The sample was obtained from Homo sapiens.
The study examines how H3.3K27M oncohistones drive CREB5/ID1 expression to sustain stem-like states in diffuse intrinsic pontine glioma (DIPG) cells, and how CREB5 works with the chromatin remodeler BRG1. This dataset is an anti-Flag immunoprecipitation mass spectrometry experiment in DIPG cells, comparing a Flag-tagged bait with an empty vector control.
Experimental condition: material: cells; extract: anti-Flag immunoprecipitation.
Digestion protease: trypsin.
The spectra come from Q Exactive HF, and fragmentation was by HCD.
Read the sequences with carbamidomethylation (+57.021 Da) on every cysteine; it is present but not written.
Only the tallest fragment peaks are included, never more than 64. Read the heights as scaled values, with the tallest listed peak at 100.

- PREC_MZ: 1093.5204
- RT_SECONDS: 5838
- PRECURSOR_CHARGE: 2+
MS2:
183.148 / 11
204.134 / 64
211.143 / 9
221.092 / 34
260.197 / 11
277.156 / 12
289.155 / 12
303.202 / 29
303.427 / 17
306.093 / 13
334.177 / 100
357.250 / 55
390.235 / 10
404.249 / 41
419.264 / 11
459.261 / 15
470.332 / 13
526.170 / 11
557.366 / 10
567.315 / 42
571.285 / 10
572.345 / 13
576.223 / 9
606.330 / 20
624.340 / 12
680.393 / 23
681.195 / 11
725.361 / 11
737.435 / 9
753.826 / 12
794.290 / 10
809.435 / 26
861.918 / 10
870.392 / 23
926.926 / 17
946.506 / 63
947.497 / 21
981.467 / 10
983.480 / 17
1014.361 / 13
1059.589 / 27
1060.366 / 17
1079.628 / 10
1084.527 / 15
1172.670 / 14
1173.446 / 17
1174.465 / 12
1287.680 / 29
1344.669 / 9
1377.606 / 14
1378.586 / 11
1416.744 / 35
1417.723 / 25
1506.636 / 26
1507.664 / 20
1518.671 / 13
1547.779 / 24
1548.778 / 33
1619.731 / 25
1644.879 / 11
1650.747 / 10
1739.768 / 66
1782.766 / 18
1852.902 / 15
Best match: YGIICM[Dioxidation]EDLIHEIYTVGK
Certainty: 90%
Not ruled out: none close
PTMs: dioxidation on M6 | Formula: C97H152N22O31S2 | Calculated monoisotopic mass: 2185.0435 Da | Precursor error: -7.9 ppm | Bond coverage: 14 of 17 | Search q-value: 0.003 | Protein: Large ribosomal subunit protein uL30 (RPL7, P18124) | Location: 182-199 | Organism: Homo sapiens | Precursor neutral mass: 2185.026 Da
Annotated peaks:
ion	m/z
y2	204.134
b2	221.092
y3	303.202
b3	334.177
y4	404.249
y5	567.315
y6	680.393
b12(2+)	753.826
y7	809.435
y14(2+)	870.392
y15(2+)	926.926
y8	946.506
y16(2+)	983.480
y9	1059.589
precursor-H2O(2+)	1084.527
y10	1172.670
y11	1287.680
b11	1377.606
y12	1416.744
b12	1506.636
b13	1619.731
y14	1739.768
y15	1852.902